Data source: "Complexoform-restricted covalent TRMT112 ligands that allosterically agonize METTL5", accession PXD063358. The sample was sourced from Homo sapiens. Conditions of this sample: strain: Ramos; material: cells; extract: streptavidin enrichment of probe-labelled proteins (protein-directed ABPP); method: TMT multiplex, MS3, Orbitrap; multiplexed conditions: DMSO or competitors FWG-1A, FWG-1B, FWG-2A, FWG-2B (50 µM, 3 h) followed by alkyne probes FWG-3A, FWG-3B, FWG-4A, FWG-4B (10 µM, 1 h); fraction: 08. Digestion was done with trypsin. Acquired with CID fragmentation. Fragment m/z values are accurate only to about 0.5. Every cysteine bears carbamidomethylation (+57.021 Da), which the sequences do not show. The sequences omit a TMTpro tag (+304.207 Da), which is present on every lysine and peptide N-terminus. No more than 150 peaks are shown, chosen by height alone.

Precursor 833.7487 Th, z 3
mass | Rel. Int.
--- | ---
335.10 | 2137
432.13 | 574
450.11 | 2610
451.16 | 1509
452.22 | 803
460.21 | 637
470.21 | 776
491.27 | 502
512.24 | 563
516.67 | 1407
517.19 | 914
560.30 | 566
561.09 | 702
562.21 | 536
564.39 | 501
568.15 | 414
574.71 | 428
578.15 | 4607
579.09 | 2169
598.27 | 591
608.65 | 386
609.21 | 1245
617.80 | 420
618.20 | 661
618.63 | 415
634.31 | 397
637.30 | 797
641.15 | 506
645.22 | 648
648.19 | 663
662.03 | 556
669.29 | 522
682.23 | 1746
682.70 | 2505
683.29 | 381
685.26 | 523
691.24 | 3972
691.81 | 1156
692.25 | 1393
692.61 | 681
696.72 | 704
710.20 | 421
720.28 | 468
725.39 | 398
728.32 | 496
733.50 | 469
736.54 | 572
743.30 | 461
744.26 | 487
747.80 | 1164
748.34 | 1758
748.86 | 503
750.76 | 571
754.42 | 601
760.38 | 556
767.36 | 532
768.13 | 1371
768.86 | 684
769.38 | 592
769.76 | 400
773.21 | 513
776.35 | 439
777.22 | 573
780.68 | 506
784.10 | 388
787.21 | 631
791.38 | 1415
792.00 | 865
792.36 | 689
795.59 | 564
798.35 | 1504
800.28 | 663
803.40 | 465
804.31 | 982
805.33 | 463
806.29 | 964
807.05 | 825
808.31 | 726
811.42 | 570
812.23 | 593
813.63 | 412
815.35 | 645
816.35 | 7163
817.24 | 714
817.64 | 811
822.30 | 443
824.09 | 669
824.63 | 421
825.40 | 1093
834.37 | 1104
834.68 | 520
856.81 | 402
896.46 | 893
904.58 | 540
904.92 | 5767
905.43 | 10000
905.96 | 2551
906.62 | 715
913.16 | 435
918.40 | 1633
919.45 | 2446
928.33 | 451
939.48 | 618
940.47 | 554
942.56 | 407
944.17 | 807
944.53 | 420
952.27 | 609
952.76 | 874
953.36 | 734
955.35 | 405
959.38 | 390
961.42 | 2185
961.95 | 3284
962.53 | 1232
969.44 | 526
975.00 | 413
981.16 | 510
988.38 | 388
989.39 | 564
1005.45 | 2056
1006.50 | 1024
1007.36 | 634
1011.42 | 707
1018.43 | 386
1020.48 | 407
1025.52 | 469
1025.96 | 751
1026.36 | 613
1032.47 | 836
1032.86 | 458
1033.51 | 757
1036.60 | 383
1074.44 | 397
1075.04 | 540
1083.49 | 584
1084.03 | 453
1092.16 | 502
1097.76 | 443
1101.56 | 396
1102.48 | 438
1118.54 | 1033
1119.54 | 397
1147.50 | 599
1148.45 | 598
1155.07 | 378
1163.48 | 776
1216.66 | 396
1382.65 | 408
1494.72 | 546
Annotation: 335.10 y2 +CR; 450.11 y3 +D; 578.15 y4 +Q; 691.24 y5 +L; 804.31 y6 +I; 918.40 y7 +N; 1005.45 y8 +S; 1118.54 y9 +L; 969.44 y16(2+); 491.27 b2 +AD; 806.29 b5 +AED; 919.45 b6 +L; 1032.47 b7 +L; 1147.50 b8 +D; 691.81 b10(2+) +SF; 1494.72 b11 +L; 748.34 b11(2+); 961.95 b15(2+); 432.13 y3-H2O; 682.23 b10-H2O(2+); 791.38 b12(2+) or y13(2+); 904.92 y15(2+) or b14(2+); 579.09 y4 13C; 805.33 y6 13C; 1006.50 y8 13C
Best match: ADAEDLLDSFLSNILQDCR
Posterior probability: 99%
Mods: only the fixed ones
Elemental formula: C100[13C]7H172N26[15N]2O38S
Precursor error: -1.6 ppm
Matched intensity: 31%
Cleavages seen: 14 of 18
Residues whose order the peaks leave open: A1-D2, E4-D5, S9-F10, C18-R19